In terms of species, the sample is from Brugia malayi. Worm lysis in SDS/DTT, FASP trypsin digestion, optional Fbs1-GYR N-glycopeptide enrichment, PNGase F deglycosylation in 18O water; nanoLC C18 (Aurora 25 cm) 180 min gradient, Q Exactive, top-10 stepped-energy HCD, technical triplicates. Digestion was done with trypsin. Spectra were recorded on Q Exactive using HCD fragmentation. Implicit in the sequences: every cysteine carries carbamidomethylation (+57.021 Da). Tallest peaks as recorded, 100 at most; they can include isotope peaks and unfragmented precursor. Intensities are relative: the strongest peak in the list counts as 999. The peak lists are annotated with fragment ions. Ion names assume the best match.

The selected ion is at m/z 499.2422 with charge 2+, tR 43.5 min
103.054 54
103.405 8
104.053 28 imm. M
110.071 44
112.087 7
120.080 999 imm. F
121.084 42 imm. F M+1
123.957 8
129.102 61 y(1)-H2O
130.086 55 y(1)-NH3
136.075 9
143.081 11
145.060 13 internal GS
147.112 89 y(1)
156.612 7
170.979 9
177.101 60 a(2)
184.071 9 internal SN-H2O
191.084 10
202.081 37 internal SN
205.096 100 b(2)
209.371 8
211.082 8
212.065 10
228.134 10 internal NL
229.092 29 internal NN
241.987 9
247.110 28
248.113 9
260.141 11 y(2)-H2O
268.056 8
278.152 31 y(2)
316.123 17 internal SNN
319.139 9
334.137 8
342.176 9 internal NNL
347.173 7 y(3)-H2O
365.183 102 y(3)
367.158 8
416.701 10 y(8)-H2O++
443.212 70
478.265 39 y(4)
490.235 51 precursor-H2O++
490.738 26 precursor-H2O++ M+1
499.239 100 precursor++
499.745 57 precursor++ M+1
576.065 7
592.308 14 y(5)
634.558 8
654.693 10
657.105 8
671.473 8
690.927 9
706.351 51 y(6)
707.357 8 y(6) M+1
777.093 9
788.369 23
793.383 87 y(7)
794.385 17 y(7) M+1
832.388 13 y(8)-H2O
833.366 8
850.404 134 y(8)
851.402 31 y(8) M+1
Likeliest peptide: FGSNNLSMK
Probability: 0.99
Molecular formula: C42H68N12O14S | Precursor mass error: -0.0 ppm | Matched intensity: 84% | Backbone bonds with an ion: 8 of 8 | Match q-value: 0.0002 | Stretches of unproven order: none